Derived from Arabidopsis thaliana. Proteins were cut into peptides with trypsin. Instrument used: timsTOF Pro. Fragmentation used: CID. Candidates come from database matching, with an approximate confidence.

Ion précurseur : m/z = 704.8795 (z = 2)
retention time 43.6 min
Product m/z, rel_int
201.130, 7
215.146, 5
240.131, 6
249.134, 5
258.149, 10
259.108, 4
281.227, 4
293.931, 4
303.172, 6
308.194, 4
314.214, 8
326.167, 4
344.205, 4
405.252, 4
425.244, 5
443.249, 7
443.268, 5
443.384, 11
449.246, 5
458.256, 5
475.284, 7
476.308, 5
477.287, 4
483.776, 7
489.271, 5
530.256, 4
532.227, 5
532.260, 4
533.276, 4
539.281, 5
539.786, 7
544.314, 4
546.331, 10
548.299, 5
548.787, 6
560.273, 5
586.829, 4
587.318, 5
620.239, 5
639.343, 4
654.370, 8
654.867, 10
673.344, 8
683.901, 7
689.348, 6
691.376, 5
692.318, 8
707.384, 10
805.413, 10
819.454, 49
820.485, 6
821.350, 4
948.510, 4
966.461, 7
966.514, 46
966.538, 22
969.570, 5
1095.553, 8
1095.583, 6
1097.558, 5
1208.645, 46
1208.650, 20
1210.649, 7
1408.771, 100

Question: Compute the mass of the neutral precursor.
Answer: (m/z − 1.00728) × 2 = 1407.744 Da.

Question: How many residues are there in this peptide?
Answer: It contains 12 residues.

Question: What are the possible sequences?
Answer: TVLEFLC(cam)AAKEK
Posterior probability: 99%

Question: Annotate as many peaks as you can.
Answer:
m/z 258.149: y2-H2O
m/z 314.214: b3
m/z 425.244: b4-H2O
m/z 443.249: b4
m/z 458.256: y4-NH3
m/z 475.284: y4
m/z 489.271: internal VLEF
m/z 539.281: y9-H2O++
m/z 546.331: y5
m/z 654.370: y11++
m/z 654.867: y11++ iso1
m/z 819.454: y7
m/z 948.510: y8-H2O
m/z 966.514: y8
m/z 1095.553: y9
m/z 1208.645: y10